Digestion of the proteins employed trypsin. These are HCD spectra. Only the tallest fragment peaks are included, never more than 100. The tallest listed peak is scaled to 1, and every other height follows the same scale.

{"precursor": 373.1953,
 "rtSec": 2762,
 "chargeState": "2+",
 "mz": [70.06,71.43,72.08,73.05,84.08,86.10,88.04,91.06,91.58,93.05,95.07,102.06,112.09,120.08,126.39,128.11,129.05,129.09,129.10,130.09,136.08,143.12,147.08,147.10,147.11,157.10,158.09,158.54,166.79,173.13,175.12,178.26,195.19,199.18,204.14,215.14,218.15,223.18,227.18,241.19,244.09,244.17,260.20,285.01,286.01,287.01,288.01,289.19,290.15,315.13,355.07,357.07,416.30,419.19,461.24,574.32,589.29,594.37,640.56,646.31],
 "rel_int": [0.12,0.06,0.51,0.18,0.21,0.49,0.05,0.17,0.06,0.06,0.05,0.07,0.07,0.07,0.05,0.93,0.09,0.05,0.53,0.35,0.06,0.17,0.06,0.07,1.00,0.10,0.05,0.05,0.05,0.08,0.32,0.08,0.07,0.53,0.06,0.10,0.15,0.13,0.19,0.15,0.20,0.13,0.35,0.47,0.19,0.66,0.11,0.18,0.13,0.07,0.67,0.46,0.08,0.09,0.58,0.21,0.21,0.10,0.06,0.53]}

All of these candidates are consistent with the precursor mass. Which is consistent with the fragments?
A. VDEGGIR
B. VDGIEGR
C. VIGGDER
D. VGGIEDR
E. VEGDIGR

Choice D (VGGIEDR). The b and y ions that match come to 2 for A, 2 for B, 3 for C, 6 for D and 2 for E.

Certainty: 95%
Marked peaks:
| m/z | ion |
|---|---|
| 72.08 | immonium V |
| 86.10 | immonium L/I |
| 88.04 | immonium D |
| 102.06 | immonium E |
| 112.09 | immonium R-NH3 |
| 129.10 | a2 |
| 157.10 | b2 |
| 158.09 | y1-NH3 |
| 175.12 | y1 |
| 290.15 | y2 |
| 419.19 | y3 |
| 589.29 | y5 |
| 646.31 | y6 |